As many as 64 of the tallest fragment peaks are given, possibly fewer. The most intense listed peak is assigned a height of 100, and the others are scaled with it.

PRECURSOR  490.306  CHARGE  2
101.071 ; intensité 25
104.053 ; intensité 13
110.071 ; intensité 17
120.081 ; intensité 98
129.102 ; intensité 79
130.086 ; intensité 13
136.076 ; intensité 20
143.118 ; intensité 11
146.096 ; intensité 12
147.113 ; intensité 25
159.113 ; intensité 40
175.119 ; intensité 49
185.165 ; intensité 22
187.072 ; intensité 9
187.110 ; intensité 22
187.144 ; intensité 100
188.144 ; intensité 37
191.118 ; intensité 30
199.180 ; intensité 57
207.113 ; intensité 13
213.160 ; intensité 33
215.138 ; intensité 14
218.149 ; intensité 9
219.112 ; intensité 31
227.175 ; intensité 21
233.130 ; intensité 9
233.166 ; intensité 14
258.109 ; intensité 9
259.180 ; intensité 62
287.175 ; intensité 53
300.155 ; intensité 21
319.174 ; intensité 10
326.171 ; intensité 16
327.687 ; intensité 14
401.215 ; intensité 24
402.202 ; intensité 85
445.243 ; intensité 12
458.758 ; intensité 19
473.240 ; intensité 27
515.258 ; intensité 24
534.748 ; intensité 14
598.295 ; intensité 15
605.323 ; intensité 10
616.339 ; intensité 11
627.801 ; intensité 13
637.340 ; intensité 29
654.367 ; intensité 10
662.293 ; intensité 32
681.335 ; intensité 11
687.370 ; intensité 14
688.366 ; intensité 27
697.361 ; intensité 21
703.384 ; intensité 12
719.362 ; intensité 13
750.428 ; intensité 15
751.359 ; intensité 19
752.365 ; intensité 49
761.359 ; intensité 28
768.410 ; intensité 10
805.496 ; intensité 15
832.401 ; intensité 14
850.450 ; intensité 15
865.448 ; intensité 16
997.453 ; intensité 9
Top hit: VLLPRPER
Assignment confidence: probable
PTMs: none | Theoretical neutral mass: 978.5974 Da | Matched intensity: 14% | Bonds covered: 4 of 7 | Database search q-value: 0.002 | Protein: Polyribonucleotide nucleotidyltransferase (pnp, A0A6N2RIY3) | Position in protein: 700-707
Identified fragments:
y1	175.119
a2	185.165
b2	213.160
y5-NH3²⁺	319.174
y5²⁺	327.687
y3	401.215
y5-NH3	637.340
y5	654.367
y6-NH3	750.428
b7	805.496
Probable second peptide in the scan: FAVM[Oxidation]NPER, charge 2, m/z 490.24; its peaks: b2 219.112, y4 515.258, y5 662.293, y6 761.359, y7 832.401

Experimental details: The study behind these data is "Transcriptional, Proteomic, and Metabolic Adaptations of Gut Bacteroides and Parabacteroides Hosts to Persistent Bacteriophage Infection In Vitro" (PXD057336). The protease used was trypsin. Which instrument and fragmentation? Orbitrap Exploris 480 and HCD.